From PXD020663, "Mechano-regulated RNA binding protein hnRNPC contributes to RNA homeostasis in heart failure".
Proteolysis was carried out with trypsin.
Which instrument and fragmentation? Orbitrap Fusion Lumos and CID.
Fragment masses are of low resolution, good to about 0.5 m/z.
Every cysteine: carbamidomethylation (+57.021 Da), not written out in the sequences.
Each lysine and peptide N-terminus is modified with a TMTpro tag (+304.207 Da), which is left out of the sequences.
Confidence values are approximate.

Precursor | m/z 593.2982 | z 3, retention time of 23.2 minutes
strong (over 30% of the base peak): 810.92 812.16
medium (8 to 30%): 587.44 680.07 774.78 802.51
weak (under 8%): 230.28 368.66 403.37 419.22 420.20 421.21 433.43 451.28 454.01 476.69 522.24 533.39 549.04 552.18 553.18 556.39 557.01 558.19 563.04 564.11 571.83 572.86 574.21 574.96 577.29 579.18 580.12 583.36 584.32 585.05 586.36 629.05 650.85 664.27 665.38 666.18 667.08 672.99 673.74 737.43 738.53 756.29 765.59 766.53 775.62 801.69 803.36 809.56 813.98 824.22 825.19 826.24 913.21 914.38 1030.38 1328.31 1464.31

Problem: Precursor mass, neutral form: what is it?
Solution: The expression (m/z − 1.00728) × 3 evaluates to 1776.873 Da.

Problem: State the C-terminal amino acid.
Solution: Lysine, K.

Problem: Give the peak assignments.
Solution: 451.28 y(1) | 522.24 y(2) | 579.18 y(3) | 666.18 y(4) | 680.07 y(9)^2+ | 420.20 b(1) | 664.27 b(9)^2+ | 558.19 b(2)-H2O | 587.44 prec-H2O^3+ | 421.21 b(1) isotope | 580.12 y(3) isotope | 667.08 y(4) isotope

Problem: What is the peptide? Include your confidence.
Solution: DRCESCSGAK - 99%

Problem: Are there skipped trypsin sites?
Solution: Missed sites: 1, after R2.

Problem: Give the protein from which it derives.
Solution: DnaJ homolog subfamily A member 4 (DNAJA4, Q8WW22), residues 192 to 201.

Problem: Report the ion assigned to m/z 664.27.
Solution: The ion observed at m/z 664.27 is b(9)^2+. It represents the first 9 residues (DRCESCSGA), charge 2+.

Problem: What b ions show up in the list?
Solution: b1 and b9.